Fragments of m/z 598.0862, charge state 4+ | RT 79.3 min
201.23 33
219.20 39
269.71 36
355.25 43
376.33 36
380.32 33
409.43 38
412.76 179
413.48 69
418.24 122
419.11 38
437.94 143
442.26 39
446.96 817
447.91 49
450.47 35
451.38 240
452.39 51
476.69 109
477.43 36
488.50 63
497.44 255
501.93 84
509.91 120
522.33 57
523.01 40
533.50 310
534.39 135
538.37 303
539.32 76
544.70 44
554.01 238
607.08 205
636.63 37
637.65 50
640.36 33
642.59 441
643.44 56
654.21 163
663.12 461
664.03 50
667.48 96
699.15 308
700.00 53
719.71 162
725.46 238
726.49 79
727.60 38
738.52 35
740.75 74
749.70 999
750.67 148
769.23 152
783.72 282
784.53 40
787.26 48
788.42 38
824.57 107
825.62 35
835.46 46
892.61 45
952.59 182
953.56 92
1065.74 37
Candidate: (+304.21)-AYDAVQLFALTGPAESK(+304.21)
Estimated confidence: firm
Competing matches: -
Chemical formula: C95[13C]14H173N25[15N]2O32; Precursor mass error: +0.3 ppm; Bond coverage: 14 of 16; Observed mass: 2388.316 Da; Stretches of unproven order: Y2-A4
Annotation:
  269.71 y2++
  376.33 b1+
  412.76 b5++
  418.24 y5++
  446.96 y6++
  451.38 y1+
  452.39 y1+ isotope
  497.44 y7++
  533.50 b7++
  538.37 y2+
  554.01 y8++
  607.08 b8++
  642.59 b9++
  663.12 y10++
  667.48 y3+
  699.15 b10++
  719.71 y11++
  725.46 b4+
  726.49 b4+ isotope
  738.52 y4+
  749.70 b11++
  769.23 b12-H2O++
  783.72 y12++
  824.57 b5+
  825.62 b5+ isotope
  835.46 y5+
  892.61 y6+
  952.59 b6+
  953.56 b6+ isotope
  1065.74 b7+

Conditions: Sampled organism(s): Rattus rattus. Sample conditions: material: INS-1E insulinoma cells; strain: INS-1E. Cleaved with trypsin. Instrument: LTQ Orbitrap Velos; fragmentation: CID. The fragment scans are low resolution (about ±0.5 m/z).